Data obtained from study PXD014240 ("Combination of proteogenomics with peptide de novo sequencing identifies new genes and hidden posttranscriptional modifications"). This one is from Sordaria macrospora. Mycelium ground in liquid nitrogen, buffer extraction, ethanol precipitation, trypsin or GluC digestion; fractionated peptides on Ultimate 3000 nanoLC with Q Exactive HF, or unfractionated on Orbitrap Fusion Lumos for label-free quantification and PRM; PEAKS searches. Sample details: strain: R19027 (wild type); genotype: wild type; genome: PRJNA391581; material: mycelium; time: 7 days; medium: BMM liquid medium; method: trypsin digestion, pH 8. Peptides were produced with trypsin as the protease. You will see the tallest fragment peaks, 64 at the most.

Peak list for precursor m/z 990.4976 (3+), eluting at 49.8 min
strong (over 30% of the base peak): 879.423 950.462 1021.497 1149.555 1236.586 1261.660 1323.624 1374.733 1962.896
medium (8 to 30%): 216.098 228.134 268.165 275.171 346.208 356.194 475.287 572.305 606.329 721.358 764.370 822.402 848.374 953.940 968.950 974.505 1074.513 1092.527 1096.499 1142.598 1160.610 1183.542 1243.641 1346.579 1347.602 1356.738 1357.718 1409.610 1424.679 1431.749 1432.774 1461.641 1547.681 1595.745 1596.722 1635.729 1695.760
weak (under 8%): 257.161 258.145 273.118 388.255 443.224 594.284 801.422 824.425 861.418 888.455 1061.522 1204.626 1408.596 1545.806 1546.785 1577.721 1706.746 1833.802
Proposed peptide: NIQSPSHPISVTIGNTSSGAAAGTDMSLQK
Conf.: 0.99
PTMs: none; Calculated monoisotopic mass: 2968.4560 Da; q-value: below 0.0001; Species: Sordaria macrospora
Peaks accounted for:
275.171  y2
388.255  y3
475.287  y4
606.329  y5
721.358  y6
822.402  y7
879.423  y8
950.462  y9
1021.497  y10
1092.527  y11
1149.555  y12
1236.586  y13
1323.624  y14
1424.679  y15
1595.745  y17
228.134  b2
356.194  b3
443.224  b4
764.370  b7
861.418  b8
974.505  b9
1061.522  b10
1160.610  b11
1261.660  b12
1374.733  b13
1431.749  b14
1545.806  b15
257.161  y2-H2O
258.145  y2-NH3
1074.513  y11-H2O
1577.721  y17-H2O
1142.598  b11-H2O
1243.641  b12-H2O
1356.738  b13-H2O
1357.718  b13-NH3
216.098  internal-QS
273.118  internal-GNT